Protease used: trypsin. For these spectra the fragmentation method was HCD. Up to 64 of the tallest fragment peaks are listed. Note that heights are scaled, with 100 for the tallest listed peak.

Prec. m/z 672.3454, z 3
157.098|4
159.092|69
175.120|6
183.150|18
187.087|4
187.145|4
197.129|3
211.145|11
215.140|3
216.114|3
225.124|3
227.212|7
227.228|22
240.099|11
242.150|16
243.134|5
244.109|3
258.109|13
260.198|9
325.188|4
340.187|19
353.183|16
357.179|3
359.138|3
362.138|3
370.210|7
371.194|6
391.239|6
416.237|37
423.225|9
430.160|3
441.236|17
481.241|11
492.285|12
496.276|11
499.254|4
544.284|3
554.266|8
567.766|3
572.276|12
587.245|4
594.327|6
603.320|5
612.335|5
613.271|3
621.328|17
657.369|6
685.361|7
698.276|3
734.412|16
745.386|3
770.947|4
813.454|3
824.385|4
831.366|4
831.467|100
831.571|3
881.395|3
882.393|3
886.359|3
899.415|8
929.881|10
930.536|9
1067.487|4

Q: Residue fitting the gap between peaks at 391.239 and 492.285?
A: The residue mass of threonine (T) is 101.048, which matches the gap of 101.046.

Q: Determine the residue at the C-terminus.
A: Residue: lysine (K).

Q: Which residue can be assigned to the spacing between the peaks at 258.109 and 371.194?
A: Difference 113.085, in line with leucine or isoleucine (L/I) (residue mass 113.084).

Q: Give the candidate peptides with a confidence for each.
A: EQLQLDDGWVPLETMLK (confidence 0.99)

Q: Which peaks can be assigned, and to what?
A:
mz,ion
159.092,imm. W
183.150,internal PL-28
197.129,internal VP
211.145,internal PL
215.140,internal LE-28
216.114,internal GW-28
225.124,internal LE-18
240.099,b2-18
242.150,internal QL
243.134,internal LE
244.109,internal GW
258.109,b2
260.198,y2
340.187,internal PLE
353.183,b3-18
357.179,internal QLD
359.138,internal DGW
362.138,internal ETM
370.210,internal QLQ
371.194,b3
391.239,y3
416.237,y7^2+
441.236,internal PLET
481.241,b4-18
492.285,y4
499.254,b4
572.276,internal PLETM
594.327,b5-18
603.320,y5-18
612.335,b5
621.328,y5
685.361,internal PLETML
734.412,y6
813.454,y7-18
824.385,b7-18
831.467,y7
881.395,b8-18
882.393,b8-17
899.415,b8
930.536,y8
1067.487,b9-18

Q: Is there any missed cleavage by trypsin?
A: No.

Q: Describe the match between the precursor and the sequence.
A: +3.1 ppm, based on a calculated m/z of 672.3433.

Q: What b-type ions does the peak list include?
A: b2, b3, b4, b5 and b8.